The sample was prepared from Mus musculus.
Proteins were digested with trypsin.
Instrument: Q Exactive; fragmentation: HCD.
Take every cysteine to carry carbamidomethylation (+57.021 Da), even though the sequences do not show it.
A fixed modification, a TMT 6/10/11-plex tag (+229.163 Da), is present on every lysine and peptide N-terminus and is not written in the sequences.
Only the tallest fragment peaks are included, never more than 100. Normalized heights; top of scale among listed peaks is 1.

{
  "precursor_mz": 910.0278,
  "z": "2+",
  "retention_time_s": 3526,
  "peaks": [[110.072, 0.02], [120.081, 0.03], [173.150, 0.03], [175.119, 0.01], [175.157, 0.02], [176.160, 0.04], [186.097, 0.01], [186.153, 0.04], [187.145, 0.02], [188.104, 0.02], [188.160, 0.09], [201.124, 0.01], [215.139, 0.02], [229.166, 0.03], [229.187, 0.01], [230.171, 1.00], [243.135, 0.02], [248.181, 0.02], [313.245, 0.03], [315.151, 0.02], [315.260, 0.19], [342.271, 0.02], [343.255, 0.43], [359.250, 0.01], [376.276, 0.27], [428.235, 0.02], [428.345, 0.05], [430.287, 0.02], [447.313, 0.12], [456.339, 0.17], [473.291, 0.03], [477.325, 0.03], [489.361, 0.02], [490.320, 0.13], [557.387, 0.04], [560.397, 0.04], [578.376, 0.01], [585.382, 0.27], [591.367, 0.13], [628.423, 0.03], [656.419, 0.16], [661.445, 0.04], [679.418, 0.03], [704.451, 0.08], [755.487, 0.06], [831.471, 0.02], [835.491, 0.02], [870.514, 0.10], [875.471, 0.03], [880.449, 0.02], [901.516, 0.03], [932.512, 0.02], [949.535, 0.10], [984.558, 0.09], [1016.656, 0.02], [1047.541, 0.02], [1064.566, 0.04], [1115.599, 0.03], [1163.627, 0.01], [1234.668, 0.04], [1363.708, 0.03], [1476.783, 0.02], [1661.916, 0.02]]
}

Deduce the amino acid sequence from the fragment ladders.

At charge 2+, a precursor m/z of 910.0278 gives a neutral mass of 1818.041 Da.

From a start of water plus a proton (19.018), the y ions read from the C-terminal end:
y1 376.276: +357.258 = K(+229.16)
y2 490.320: +114.044 = N
y3 591.367: +101.047 = T
y4 704.451: +113.084 = L/I
y5 835.491: +131.040 = M
y6 949.535: +114.044 = N
y7 1064.566: +115.031 = D
y8 1163.627: +99.061 = V
y9 1234.668: +71.041 = A
y10 1363.708: +129.040 = E
y11 1476.783: +113.075 = L/I
Delta mass, final y ion to intact peptide (MH+): 342.27 = L/I with the terminal +229.16

The b ladder begins at 1.007 (a proton) and is read from the N-terminus:
b1 343.255: +342.248 = L/I with the terminal +229.16
b2 456.339: +113.084 = L/I
b3 585.382: +129.043 = E
b4 656.419: +71.037 = A
b5 755.487: +99.068 = V
b6 870.514: +115.027 = D
b7 984.558: +114.044 = N
b8 1115.599: +131.041 = M

Match: LIEAVDNMLTNK, calculated mass 1818.033 Da. The ladders do not distinguish L from I.

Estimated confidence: 99%
Fragment assignments:
mz,ion
187.145,internal LT-CO
215.139,internal LT
230.171,tag ion
243.135,internal IE
315.260,a1
343.255,b1
359.250,y1-NH3
376.276,y1
428.345,a2
456.339,b2
473.291,y2-NH3
490.320,y2
557.387,a3
585.382,b3
591.367,y3
628.423,a4
656.419,b4
704.451,y4
755.487,b5
835.491,y5
870.514,b6
901.516,prec-NH3(2+)
932.512,y6-NH3
949.535,y6
984.558,b7
1047.541,y7-NH3
1064.566,y7
1115.599,b8
1163.627,y8
1234.668,y9
1363.708,y10
1476.783,y11